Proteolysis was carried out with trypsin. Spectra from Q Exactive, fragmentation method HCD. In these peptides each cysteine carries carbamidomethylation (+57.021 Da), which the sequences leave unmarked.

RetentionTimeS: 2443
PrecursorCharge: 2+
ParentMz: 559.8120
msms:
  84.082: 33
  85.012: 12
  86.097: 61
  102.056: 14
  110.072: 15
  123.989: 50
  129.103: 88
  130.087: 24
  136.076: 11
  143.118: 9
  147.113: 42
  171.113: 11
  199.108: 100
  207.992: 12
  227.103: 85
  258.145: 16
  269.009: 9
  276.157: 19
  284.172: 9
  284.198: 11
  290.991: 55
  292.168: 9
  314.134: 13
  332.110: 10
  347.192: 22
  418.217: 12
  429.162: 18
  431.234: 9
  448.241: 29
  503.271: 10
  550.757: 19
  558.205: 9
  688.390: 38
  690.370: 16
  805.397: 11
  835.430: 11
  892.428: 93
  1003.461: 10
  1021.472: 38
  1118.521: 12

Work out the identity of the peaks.
147.11,y1
284.17,y2
688.39,y6
835.43,y7
418.22,y7^2+
503.27,y9^2+
171.11,b2
284.20,b3
431.23,b4
129.10,y1-18
130.09,y1-17
143.12,a2
84.08,imm(K-17)
86.10,imm(L/I)
110.07,imm(H)

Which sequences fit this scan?
IGIM[+15.9949]PGHIHK (99%)

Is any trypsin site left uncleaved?
No missed sites.

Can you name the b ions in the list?
b2, b3 and b4.

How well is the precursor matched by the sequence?
Error in ppm: +2.5 (calculated m/z 559.8106).

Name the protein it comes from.
Succinate--CoA ligase [ADP/GDP-forming] subunit alpha, mitochondrial (Suclg1, Q9WUM5), residues 183 to 192.